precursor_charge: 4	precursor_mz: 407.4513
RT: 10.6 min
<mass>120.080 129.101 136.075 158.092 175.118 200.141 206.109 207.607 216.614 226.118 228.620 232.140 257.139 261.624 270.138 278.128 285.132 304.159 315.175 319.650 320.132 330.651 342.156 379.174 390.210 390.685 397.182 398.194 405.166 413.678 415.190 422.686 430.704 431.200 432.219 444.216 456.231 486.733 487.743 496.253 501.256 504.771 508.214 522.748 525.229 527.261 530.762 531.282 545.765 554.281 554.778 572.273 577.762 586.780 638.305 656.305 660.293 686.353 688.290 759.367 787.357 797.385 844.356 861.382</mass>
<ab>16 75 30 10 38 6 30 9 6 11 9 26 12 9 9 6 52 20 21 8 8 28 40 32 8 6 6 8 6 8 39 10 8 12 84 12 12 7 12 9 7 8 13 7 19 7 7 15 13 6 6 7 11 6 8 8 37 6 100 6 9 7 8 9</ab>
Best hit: FHGPQAKPQQEM[+15.9949]GR
Confidence: very high
Other candidates: none found
Modifications: oxidation on M12
Explained intensity: 35%
Backbone bonds with an ion: 10 of 13
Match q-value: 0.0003
Protein: Rab GDP dissociation inhibitor (gdi-1, Q2V4S2)
Location: 56-69
Organism: Caenorhabditis elegans
Measured neutral mass: 1625.776 Da
Stretches of unproven order: F1-H2, P4-Q5, P8-Q9
Matched peaks: {"y1 +R": 175.12, "y2 +G": 232.14, "y3 +M[+15.9949]": 379.17, "y4 +E": 508.21, "y7 +PQQ": 861.38, "y7 2+": 431.20, "y9 2+ +AK": 530.76, "b2 +FH": 285.13, "b3 +G": 342.16, "b6 +PQA": 638.31, "b6 2+": 319.65, "b9 2+ +KPQ": 496.25, "y1-NH3": 158.09, "y3-CH4SO": 315.18, "y4-CH4SO": 444.22, "y5-CH4SO": 572.27, "y7-CH4SO": 797.39, "y7-NH3": 844.36, "y7-NH3 2+": 422.69, "y8-NH3 2+": 486.73, "b9-NH3 2+": 487.74, "a2": 257.14, "F immonium": 120.08}

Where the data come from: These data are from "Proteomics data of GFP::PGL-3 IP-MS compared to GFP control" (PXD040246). The sample derives from Caenorhabditis elegans. The sample: material: embryos; treatment: heat stress (26 °C); extract: GFP-Trap immunoprecipitation. Enzymatic digestion was performed using trypsin. Instrument used: Orbitrap Exploris 480. Fragmentation used: HCD.